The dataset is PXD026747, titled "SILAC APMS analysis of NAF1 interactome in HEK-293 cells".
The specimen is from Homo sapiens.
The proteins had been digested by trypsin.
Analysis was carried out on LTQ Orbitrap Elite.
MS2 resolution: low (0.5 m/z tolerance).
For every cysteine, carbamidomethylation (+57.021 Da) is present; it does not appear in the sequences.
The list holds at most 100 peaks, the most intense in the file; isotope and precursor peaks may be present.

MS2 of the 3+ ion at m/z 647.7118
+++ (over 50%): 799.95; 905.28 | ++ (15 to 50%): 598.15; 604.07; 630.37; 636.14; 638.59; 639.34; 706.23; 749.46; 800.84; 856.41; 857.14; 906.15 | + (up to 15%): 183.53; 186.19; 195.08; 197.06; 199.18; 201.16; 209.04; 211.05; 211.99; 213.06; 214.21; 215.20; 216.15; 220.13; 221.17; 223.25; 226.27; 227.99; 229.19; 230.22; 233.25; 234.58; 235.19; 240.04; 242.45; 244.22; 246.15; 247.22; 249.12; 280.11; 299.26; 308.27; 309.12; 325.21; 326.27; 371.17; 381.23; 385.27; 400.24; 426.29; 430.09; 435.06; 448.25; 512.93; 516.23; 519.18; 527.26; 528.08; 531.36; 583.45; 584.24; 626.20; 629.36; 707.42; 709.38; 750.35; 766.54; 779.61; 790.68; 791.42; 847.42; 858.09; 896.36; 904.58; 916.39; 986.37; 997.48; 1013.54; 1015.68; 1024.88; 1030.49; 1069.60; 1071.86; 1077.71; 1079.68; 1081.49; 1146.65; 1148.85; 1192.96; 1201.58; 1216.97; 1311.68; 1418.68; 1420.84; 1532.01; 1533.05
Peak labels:
b3-H2O 325.21
b4-H2O 426.29
b5 531.36
y10²⁺ 583.45
y17-NH3³⁺ or y17-H2O³⁺ 598.15
y17³⁺ 604.07
y13²⁺ 706.23
y14²⁺ 749.46
b15²⁺ 766.54
y15²⁺ 799.95
b9 847.42
y16²⁺ 856.41
y17-H2O²⁺ or y17-NH3²⁺ 896.36
y17²⁺ 905.28
y9-NH3 1077.71
Ranked matches:
  K(+4.03)PLTSSSAAPQR(+6.02)PISTQR(+6.02) (prob. 99%)
Molecular formula: C69[13C]12H137[2H]4N27O27
Theoretical neutral mass: 1940.1144 Da
Precursor error: -0.4 ppm
Intensity explained: 45%
Cleavages seen: 8 of 17
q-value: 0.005
Protein: Microtubule-associated protein RP/EB family member 1 (MAPRE1, Q15691)
Residues the ladder does not order: S6-A8, P10-S15, T16-R18